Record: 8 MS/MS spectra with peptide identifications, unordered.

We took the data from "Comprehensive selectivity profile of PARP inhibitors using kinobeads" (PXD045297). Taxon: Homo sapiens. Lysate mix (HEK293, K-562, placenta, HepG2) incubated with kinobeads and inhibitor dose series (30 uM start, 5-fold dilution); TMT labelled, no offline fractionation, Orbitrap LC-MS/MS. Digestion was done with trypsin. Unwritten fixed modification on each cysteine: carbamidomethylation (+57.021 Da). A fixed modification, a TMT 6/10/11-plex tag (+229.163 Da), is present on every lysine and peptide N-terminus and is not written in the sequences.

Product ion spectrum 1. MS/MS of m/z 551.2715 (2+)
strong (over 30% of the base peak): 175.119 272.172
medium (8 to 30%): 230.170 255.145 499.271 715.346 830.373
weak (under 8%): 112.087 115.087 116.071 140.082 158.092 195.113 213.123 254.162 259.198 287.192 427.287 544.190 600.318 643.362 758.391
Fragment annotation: 112.087 is imm(R-NH3), 158.092 is y1-NH3, 175.119 is y1, 230.170 is tag ion, 254.162 is y2-H2O, 255.145 is y2-NH3, 259.198 is a1, 272.172 is y2, 287.192 is b1, 499.271 is b3, 544.190 is internal PDTDD, 600.318 is b4, 715.346 is b5, 830.373 is b6
Proposed peptides:
  GPDTDDPR 99%
Share of listed intensity explained: 93%
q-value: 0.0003
Species: Homo sapiens
Order not shown by the fragments: P2-D3

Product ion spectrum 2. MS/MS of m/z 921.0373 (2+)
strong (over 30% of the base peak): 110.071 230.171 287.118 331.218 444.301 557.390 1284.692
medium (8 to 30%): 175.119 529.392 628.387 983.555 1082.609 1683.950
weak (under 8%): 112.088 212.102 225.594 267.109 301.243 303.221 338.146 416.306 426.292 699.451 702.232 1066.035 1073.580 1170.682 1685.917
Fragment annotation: 112.088 is imm(R-NH3), 175.119 is y1, 212.102 is internal PN, 230.171 is tag ion, 303.221 is a1, 331.218 is b1, 416.306 is a2, 426.292 is b2-H2O, 444.301 is b2, 529.392 is a3, 557.390 is b3, 699.451 is y6, 1284.692 is y12
Proposed peptides:
  TLIPNASSEAVQLLR 90%
Share of listed intensity explained: 68%
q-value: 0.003
Species: Homo sapiens
Order not shown by the fragments: P4-E9, A10-L14

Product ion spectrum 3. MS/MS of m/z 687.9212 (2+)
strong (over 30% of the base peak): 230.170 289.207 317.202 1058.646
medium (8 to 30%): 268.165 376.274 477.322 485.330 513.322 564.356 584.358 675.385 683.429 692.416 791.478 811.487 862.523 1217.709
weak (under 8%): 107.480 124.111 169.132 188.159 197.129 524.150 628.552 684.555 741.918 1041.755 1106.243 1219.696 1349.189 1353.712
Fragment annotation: 169.132 is internal PV-CO, 197.129 is internal PV, 230.170 is tag ion, 268.165 is internal PVA, 289.207 is a1, 317.202 is b1, 376.274 is y1, 477.322 is y2, 485.330 is a3, 513.322 is b3, 564.356 is y3, 584.358 is b4, 675.385 is y4-NH3, 683.429 is b5, 692.416 is y4, 791.478 is y5, 811.487 is b6, 862.523 is y6, 1058.646 is y8
Proposed peptides:
  SPVAVQSTK 99%
Share of listed intensity explained: 86%
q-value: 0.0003
Species: Homo sapiens
Order not shown by the fragments: P2-V3

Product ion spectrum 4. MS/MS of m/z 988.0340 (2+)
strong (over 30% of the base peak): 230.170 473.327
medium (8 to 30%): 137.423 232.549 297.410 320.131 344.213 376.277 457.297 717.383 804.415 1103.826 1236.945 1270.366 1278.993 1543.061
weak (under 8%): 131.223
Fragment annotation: 230.170 is tag ion, 344.213 is b1, 376.277 is y1, 457.297 is b2, 473.327 is y2, 717.383 is b4, 804.415 is b5
Proposed peptides:
  NLMESLAQGAEEPK 90%
Share of listed intensity explained: 69%
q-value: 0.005
Species: Homo sapiens
Order not shown by the fragments: M3-E4, L6-E12

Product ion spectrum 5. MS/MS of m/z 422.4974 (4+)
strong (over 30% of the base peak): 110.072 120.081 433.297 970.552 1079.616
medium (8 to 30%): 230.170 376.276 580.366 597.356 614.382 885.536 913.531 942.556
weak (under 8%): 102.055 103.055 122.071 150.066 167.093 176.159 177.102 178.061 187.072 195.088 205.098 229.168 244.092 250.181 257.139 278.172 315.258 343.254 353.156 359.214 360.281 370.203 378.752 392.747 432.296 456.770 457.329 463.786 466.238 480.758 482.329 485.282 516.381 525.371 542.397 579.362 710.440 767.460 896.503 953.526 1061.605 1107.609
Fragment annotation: 102.055 is imm(E), 110.072 is imm(H), 120.081 is imm(F), 167.093 is internal GH-CO, 177.102 is internal FG-CO, 187.072 is internal GE, 195.088 is internal GH, 205.098 is internal FG, 230.170 is tag ion, 244.092 is internal GEG, 250.181 is b2 2+, 315.258 is a1, 343.254 is b1, 359.214 is y4 2+, 376.276 is y1, 392.747 is b5 2+, 433.297 is y2, 480.758 is y7 2+, 482.329 is b2-NH3, 580.366 is y3, 597.356 is b3-NH3, 614.382 is b3, 710.440 is b4-NH3, 767.460 is b5-NH3, 885.536 is a6, 896.503 is b6-NH3, 913.531 is b6, 942.556 is a7, 953.526 is b7-NH3, 970.552 is b7, 1079.616 is a8, 1107.609 is b8
Proposed peptides:
  IRDLGEGHFGK 99%
Share of listed intensity explained: 93%
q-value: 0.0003
Order not shown by the fragments: none

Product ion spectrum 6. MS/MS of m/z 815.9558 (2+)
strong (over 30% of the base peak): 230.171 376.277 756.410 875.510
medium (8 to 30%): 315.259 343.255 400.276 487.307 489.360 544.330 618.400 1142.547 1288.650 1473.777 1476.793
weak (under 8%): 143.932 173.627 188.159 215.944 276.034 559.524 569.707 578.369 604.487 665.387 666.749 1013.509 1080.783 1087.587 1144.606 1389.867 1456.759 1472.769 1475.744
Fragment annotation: 230.171 is tag ion, 315.259 is a1, 343.255 is b1, 376.277 is y1, 400.276 is b2, 487.307 is b3, 489.360 is y2, 544.330 is b4, 618.400 is y3, 756.410 is b6, 875.510 is y6, 1013.509 is b9, 1087.587 is y8, 1142.547 is b10, 1144.606 is y9, 1288.650 is y11
Proposed peptides:
  LGSGPDGAEEIK 99%
Share of listed intensity explained: 77%
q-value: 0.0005
Species: Homo sapiens
Order not shown by the fragments: P5-D6, G7-E9

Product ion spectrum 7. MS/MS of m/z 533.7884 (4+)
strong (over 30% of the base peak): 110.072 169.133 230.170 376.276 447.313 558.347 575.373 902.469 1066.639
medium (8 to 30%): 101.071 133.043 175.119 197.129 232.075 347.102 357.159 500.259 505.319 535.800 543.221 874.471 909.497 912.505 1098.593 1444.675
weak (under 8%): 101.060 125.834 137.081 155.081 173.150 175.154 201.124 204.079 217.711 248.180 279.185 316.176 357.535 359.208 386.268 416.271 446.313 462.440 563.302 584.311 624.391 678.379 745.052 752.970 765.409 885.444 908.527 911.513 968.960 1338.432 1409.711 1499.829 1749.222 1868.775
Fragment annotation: 101.071 is imm(Q), 110.072 is imm(H), 133.043 is imm(C(cam)), 169.133 is internal PV-CO, 197.129 is internal PV, 204.079 is internal CA-CO, 230.170 is tag ion, 232.075 is internal CA, 347.102 is internal CAD, 357.159 is internal PVC, 376.276 is y1, 386.268 is b1, 447.313 is y2, 500.259 is b6 2+, 543.221 is internal PVCAD, 558.347 is y3-NH3, 575.373 is y3, 678.379 is b3, 765.409 is b4, 874.471 is a5, 885.444 is b5-NH3, 902.469 is b5, 1098.593 is b7, 1444.675 is b10
Proposed peptides:
  RYESHPVCADLQAK 99%
Share of listed intensity explained: 77%
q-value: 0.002
Species: Homo sapiens
Order not shown by the fragments: Y2-E3, C8-D10

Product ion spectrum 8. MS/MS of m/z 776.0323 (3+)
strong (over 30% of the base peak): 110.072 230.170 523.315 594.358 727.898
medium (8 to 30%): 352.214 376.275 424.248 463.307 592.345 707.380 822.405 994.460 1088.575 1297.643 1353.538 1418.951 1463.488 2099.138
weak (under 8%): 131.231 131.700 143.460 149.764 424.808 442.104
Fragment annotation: 110.072 is imm(H), 230.170 is tag ion, 376.275 is y1, 424.248 is b2, 463.307 is y2, 523.315 is b3, 592.345 is y3, 594.358 is b4, 707.380 is y4, 822.405 is y5, 994.460 is y7, 1088.575 is b8, 1353.538 is y10
Proposed peptides:
  GHVAHLEDDEGDDDESK 99%
Share of listed intensity explained: 76%
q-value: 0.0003
Species: Homo sapiens
Order not shown by the fragments: G1-H2, H5-E7, D9-E10, G11-D12